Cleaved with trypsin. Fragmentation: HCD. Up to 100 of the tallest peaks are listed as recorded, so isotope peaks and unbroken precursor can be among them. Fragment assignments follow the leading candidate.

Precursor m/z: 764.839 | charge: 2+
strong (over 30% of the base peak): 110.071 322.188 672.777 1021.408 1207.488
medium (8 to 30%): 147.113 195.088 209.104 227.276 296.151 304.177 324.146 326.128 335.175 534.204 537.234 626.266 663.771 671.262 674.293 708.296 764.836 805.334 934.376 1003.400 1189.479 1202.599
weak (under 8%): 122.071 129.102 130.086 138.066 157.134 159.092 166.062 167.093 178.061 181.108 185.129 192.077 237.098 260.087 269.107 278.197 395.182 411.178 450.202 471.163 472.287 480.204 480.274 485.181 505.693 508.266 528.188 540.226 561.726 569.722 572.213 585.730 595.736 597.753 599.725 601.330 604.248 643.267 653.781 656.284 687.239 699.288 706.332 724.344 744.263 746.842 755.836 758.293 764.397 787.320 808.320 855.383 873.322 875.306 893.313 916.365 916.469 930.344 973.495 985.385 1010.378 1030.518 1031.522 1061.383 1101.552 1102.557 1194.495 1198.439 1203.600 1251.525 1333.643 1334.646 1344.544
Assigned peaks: y1 +K = 147.113 | y3 +GM = 335.175 | y4 +D = 450.202 | y5 +S = 537.234 | y6 +H = 674.293 | y7 +M = 805.334 | y8 +E = 934.376 | y9 +S = 1021.408 | y10 +W = 1207.488 | y10++ = 604.248 | y11 +H = 1344.544 | y11++ = 672.777 | y12++ +A = 708.296 | b2 +IA = 185.129 | b3 +H = 322.188 | b4 +W = 508.266 | b6 +SE = 724.344 | b7 +M = 855.383 | b10 +HSD = 1194.495 | b10++ = 597.753 | b11 +G = 1251.525 | b11++ = 626.266 | y1-H2O = 129.102 | y1-NH3 = 130.086 | y6-H2O = 656.284 | y7-H2O = 787.320 | y8-H2O = 916.365 | y9-H2O = 1003.400 | y10-H2O = 1189.479 | y10-NH3++ = 595.736 | y11-H2O++ = 663.771 | y12-H2O++ = 699.288 | b3-H2O = 304.177 | b6-H2O = 706.332 | a2 = 157.134 | a4 = 480.274 | parent-H2O++ = 755.836 | parent++ = 764.836 | internal AH-CO = 181.108 | internal AH = 209.104 | internal SDG = 260.087 | internal MH = 269.107 | internal HW-CO = 296.151 | internal HW = 324.146 | internal AHW = 395.182 | internal HWS = 411.178 | internal MHSD = 471.163 | internal SEMH = 485.181 | internal WSEM = 534.204 | H immonium = 110.071 | W immonium = 159.092
Shortlist: {"IAHWSEMHSDGMK": "firm"}
Modifications: none
Monoisotopic mass: 1527.6599 Da
Bond coverage: 12 of 12